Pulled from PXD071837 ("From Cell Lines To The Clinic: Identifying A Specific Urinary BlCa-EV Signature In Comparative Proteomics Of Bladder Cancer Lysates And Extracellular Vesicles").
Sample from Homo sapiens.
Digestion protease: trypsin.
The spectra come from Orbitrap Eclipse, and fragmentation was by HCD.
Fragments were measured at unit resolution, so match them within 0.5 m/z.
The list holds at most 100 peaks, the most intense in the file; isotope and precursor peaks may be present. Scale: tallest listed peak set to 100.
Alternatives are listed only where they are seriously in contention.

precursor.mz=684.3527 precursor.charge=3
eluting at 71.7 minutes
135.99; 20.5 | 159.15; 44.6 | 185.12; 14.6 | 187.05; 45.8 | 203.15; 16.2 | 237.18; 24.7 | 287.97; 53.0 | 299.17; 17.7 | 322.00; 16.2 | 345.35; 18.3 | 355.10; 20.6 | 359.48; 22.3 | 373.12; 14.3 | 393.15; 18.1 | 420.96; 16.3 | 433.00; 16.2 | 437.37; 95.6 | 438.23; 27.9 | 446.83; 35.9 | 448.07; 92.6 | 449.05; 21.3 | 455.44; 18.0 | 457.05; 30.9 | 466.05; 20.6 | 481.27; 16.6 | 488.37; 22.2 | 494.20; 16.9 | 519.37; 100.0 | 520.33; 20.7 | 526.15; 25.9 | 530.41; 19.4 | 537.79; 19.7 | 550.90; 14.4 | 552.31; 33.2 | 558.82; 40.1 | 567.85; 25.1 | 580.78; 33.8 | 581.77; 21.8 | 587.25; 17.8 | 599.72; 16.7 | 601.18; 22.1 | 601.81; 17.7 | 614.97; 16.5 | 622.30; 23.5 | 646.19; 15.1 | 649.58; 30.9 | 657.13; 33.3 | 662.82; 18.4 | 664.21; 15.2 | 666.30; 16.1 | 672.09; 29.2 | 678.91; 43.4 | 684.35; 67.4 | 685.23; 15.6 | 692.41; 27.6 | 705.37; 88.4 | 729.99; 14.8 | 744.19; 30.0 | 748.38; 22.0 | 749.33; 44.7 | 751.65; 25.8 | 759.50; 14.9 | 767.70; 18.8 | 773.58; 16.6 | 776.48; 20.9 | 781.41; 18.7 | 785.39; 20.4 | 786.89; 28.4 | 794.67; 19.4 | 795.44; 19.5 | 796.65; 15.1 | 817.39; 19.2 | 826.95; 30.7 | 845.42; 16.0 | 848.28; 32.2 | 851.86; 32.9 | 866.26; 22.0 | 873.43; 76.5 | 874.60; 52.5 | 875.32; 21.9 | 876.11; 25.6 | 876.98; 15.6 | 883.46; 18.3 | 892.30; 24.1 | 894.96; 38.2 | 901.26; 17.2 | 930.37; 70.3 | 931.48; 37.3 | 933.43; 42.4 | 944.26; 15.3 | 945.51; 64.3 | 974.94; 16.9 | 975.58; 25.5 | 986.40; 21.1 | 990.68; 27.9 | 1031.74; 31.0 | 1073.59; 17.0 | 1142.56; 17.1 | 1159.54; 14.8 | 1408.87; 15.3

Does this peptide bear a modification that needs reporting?
Modifications to report: none.

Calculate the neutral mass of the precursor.
(m/z − 1.00728) × 3 = 2050.036 Da.

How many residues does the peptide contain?
The peptide has 22 residues.

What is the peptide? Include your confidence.
AARAPPAAPAAEEPGNPGGPPR
Estimated confidence: 0.90

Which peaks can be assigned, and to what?
| m/z | ion |
|---|---|
| 299.17 | b3 |
| 537.79 | b12²⁺ |
| 785.39 | b9-H2O or b17²⁺ |
| 848.28 | y9 |
| 945.51 | b11 |
| 990.68 | y21²⁺ |

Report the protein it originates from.
Isoform 2 of NHS-like protein 3 (NHSL3, Q9P206-2), residues 2 to 23.

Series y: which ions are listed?
y9 and y21.

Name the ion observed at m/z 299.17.
Assignment for m/z 299.17: b3, i.e. the first 3 residues (AAR), charge 1+.